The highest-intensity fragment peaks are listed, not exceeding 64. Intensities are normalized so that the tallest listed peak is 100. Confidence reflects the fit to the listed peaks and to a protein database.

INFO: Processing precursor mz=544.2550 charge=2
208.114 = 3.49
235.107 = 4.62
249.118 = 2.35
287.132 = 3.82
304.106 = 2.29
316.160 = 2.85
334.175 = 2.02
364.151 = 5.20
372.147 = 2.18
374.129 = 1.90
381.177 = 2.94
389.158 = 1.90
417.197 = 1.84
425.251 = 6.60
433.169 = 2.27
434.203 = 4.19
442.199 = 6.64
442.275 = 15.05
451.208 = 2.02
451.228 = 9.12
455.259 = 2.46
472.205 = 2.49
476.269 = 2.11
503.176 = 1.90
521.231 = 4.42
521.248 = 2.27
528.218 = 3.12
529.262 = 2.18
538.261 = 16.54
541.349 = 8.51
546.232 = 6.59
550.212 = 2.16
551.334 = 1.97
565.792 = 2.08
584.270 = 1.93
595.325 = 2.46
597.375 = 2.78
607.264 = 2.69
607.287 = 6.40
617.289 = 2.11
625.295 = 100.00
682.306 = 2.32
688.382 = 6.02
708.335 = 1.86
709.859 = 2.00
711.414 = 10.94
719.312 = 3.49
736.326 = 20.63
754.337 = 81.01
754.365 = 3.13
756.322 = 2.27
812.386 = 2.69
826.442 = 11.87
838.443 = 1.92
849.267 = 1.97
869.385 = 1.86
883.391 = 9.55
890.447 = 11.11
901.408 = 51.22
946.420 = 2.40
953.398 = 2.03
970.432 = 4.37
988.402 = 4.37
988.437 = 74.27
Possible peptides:
- VSFESSFER - confident
Bonds covered: 6 of 8 | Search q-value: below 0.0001 | Protein match: Uncharacterized peptidase C18A7.01 (SPBC18A7.01, Q9UUD8) | Protein positions: 2-10 | Species: Schizosaccharomyces pombe | Measured neutral mass: 1086.495 Da | Residues whose order the peaks leave open: F7-R9
Identified fragments: SF internal (235.107), y(2)-NH3 (287.132), b(3)-H2O (316.160), b(3) (334.175), SFE internal (364.151), y(3)-NH3 (434.203), y(7)-H2O^2 (442.199), y(7)^2 (451.208), y(3) (451.228), y(4)-NH3 (521.231), y(4) (538.261), y(5)-H2O (607.287), y(5) (625.295), y(6)-H2O (736.326), y(6) (754.337), y(7)-H2O (883.391), y(7) (901.408), y(8)-H2O (970.432), y(8) (988.437)

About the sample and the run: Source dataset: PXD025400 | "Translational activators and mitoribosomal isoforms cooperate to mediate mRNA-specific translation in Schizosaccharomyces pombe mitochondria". Sample: Schizosaccharomyces pombe 927. The study identifies translational activators (Cbp7, Cbp8) and partners controlling Cytb and Cox1 synthesis in fission yeast mitochondria. cMyc-tagged Cbp7, Mrh5 and Ppr4 were immunoprecipitated from mitochondrial extracts, with an untagged wild type as control, and co-purifying proteins were identified by LC-MS/MS. Sample details: material: mitochondria; extract: anti-cMyc immunoprecipitate. Protease used: trypsin. Instrument used: timsTOF Pro.